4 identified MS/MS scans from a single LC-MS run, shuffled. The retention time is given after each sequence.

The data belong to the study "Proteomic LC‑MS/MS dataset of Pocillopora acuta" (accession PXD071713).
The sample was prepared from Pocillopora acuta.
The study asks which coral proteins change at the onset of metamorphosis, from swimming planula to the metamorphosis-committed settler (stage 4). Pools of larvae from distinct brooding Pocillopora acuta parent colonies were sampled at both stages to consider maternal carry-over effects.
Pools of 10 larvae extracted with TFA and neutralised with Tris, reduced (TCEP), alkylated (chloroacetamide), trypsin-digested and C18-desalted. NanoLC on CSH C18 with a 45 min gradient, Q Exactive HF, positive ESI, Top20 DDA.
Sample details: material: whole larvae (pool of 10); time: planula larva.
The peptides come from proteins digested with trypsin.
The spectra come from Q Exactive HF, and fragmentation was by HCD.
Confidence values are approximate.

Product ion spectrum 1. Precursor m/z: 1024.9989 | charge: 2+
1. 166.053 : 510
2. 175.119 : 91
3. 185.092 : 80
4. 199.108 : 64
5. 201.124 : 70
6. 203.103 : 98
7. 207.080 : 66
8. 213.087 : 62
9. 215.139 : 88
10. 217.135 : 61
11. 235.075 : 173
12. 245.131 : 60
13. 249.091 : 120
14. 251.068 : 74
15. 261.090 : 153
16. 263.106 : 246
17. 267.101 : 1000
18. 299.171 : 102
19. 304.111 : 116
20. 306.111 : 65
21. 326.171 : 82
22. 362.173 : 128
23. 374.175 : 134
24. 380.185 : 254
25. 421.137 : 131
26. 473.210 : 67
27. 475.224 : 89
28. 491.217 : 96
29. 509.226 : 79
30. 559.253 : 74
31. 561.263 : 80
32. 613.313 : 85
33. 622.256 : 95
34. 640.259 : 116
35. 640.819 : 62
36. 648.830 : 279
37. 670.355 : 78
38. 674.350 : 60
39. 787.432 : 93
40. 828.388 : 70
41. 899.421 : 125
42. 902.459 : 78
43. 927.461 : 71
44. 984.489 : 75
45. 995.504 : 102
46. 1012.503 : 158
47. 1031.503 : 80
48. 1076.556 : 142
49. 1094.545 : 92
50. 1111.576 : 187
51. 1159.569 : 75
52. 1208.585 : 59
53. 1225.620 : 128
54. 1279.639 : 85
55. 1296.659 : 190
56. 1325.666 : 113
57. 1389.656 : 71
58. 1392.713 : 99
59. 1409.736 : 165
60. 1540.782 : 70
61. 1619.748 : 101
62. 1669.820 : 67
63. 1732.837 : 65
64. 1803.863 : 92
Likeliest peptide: ALKNNENDIVNAIMELTM(ox), 99%
Annotation: y1 (166.053), y2-CH4SO (203.103), LT internal (215.139), IM-CO internal (217.135), IM internal (245.131), y2-H2O (249.091), ME internal (261.090), y2 (267.101), NAI internal (299.171), y3-H2O (362.173), IME internal (374.175), y3 (380.185), MELT internal (475.224), y4-H2O (491.217), y4 (509.226), b11++ (613.313), y5-H2O (622.256), y5 (640.259), b12++ (648.830), b6 (670.355), b8 (899.421), b9 (1012.503), b10-NH3 (1094.545), b10 (1111.576), b11-NH3 (1208.585), b11 (1225.620), b12-NH3 (1279.639), b12 (1296.659), b13-NH3 (1392.713), b13 (1409.736), b14 (1540.782), b15 (1669.820)
Eluted at 52.1 min

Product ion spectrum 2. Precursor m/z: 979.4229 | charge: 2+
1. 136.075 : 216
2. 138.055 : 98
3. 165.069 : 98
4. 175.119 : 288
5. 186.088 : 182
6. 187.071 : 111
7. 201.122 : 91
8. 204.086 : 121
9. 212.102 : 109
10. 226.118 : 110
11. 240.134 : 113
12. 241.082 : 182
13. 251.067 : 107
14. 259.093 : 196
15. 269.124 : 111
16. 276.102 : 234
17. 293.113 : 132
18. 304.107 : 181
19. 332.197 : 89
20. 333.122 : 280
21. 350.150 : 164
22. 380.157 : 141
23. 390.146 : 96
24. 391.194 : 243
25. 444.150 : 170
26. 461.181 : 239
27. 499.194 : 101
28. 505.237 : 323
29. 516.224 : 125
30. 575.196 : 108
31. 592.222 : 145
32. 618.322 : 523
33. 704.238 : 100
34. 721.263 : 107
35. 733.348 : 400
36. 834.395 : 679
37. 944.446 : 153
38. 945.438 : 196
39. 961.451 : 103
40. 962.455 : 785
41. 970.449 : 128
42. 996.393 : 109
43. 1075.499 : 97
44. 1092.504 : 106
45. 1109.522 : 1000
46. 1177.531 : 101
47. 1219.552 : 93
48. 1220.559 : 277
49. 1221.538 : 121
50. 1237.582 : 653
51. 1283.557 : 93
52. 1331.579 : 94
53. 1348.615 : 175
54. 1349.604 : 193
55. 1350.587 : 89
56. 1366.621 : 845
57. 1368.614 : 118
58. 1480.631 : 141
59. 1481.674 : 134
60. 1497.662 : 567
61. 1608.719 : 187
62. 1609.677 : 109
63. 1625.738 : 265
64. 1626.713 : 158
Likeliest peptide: ANM(ox)QMEQFQTDLNSER, 99%
Annotation: y1 (175.119), b2 (186.088), b3-CH4SO (269.124), M(ox)Q internal (276.102), b3 (333.122), NM(ox)Q internal (390.146), y3 (391.194), b4 (461.181), y4 (505.237), b5-NH3 (575.196), b5 (592.222), y5 (618.322), b6-NH3 (704.238), b6 (721.263), y6 (733.348), y7 (834.395), y8-H2O (944.446), y8 (962.455), b8 (996.393), y9-NH3 (1092.504), y9 (1109.522), y10-NH3 (1220.559), y10 (1237.582), y11-H2O (1348.615), y11-NH3 (1349.604), y11 (1366.621), y12-NH3 (1480.631), y12 (1497.662)
Eluted at 26.8 min

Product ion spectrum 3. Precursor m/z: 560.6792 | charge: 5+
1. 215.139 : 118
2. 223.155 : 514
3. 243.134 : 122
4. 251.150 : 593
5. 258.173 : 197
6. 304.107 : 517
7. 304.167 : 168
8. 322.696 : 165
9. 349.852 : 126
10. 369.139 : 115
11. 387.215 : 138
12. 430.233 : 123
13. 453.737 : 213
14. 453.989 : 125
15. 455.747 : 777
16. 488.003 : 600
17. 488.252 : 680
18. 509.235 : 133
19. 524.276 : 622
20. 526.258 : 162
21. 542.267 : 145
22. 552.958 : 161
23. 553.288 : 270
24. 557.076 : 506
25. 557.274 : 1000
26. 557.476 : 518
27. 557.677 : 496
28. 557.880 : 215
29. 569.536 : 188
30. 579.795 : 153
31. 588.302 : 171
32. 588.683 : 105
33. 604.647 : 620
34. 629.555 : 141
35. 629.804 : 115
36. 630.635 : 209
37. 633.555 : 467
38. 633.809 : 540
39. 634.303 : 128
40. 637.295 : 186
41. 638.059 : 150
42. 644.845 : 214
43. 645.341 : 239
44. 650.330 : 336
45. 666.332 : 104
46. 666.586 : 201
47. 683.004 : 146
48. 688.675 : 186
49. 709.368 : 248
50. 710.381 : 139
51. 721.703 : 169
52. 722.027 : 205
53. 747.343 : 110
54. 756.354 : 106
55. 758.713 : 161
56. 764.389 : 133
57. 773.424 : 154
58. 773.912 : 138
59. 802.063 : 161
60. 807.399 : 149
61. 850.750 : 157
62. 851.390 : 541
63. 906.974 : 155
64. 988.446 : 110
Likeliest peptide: HLEEQVDHHEKEIQHHEEAIRR, 99%
Annotation: LE-CO internal (215.139), a2 (223.155), LE internal (243.134), b2 (251.150), y4++ (258.173), y7+++ (304.167), y5++ (322.696), y8+++ (349.852), y6++ (387.215), y10+++ (430.233), y7++ (455.747), b4 (509.235), y8++ (524.276), b13+++ (542.267), parent-H2O^5 (557.076), parent-NH3^5 (557.274), parent-NH3^5 iso1 (557.476), parent-NH3^5 iso2 (557.677), parent-NH3^5 iso3 (557.880), y9-NH3++ (579.795), y9++ (588.302), y14+++ (604.647), b15+++ (630.635), b5 (637.295), y10++ (644.845), y10++ iso1 (645.341), y15+++ (650.330), y16+++ (688.675), y11++ (709.368), y17+++ (721.703), b12-H2O++ (747.343), b12++ (756.354), y18+++ (764.389), y6 (773.424), y19+++ (807.399), b7 (851.390), b8 (988.446)
Eluted at 14.2 min

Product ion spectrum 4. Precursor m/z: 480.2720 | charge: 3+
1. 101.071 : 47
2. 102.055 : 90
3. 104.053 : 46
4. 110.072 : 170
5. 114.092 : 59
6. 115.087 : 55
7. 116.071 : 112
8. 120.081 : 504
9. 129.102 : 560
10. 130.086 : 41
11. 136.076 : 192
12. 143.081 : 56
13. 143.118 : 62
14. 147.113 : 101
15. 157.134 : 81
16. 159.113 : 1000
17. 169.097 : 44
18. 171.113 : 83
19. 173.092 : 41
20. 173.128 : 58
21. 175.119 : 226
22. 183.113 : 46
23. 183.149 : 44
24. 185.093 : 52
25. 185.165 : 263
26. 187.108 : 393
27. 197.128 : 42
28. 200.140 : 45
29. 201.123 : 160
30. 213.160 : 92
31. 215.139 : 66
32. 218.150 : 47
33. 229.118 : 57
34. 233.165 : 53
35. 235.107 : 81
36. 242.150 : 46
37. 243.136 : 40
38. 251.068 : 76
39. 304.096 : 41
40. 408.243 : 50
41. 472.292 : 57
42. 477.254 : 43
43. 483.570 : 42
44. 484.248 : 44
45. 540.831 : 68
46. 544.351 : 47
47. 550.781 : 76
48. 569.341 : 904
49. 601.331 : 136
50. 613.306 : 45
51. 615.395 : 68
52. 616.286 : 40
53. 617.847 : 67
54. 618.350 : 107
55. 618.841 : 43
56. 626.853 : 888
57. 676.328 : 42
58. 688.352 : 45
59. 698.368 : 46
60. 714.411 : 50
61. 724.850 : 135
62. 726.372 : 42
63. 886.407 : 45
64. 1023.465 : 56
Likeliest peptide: SVDGPLRIPISER, 99%
Annotation: E immonium (102.055), a2 (159.113), b2-H2O (169.097), IS-CO internal (173.128), y1 (175.119), IS-H2O internal (183.113), b2 (187.108), IS internal (201.123), y9++ (540.831), y10++ (569.341), y5 (601.331), y11-H2O++ (617.847), y11++ (626.853), y6 (714.411)
Eluted at 30.4 min